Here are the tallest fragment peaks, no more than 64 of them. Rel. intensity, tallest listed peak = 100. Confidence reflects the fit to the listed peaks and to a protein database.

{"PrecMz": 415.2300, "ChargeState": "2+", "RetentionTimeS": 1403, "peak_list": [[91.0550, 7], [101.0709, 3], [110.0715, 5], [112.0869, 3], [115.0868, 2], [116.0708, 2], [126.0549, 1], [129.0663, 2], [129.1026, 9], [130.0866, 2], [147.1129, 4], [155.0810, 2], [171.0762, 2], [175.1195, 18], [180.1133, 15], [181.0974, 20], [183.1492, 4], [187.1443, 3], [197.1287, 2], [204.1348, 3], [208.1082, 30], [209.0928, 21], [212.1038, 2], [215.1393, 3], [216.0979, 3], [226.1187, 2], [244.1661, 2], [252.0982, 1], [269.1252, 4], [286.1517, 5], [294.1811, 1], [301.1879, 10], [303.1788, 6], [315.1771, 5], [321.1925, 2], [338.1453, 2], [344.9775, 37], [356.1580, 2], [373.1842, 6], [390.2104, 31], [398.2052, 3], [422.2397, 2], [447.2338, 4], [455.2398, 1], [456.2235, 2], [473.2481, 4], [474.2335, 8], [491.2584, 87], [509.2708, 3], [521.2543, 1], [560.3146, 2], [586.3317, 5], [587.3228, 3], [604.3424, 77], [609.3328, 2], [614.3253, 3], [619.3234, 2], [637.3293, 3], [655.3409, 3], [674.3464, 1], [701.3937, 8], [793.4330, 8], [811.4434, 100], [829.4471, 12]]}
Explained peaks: 175.1195 is y1, 303.1788 is y2, 390.2104 is y3, 491.2584 is y4, 604.3424 is y5, 701.3937 is y6, 226.1187 is b2, 655.3409 is b6, 286.1517 is y2-NH3, 373.1842 is y3-NH3, 473.2481 is y4-H2O, 474.2335 is y4-NH3, 586.3317 is y5-H2O, 208.1082 is b2-H2O, 209.0928 is b2-NH3, 321.1925 is b3-H2O, 422.2397 is b4-H2O, 509.2708 is b5-H2O, 637.3293 is b6-H2O, 101.0709 is a1, 187.1443 is internal-IT-CO, 197.1287 is internal-IT-H2O, 215.1393 is internal-IT, 216.0979 is internal-SQ, 112.0869 is imm. R-NH3
Possible identities:
#1 QPITSQR: 0.99
Modifications: none; Molecular formula: C34H60N12O12; Theoretical neutral mass: 828.4454 Da; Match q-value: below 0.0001; Source protein: LIM zinc-binding domain-containing protein (g.16566, A0A1B6FL25); Position in protein: 47-53; Precursor neutral mass: 828.445 Da

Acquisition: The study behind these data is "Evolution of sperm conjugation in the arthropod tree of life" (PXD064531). Sample conditions: organism: Cuerna striata; material: spermatostyles (pooled from several males); extract: SDS-PAGE gel slice, in-gel tryptic digest; fraction: gel slice 2. The protease used was trypsin. Instrument of acquisition: Orbitrap Fusion Lumos.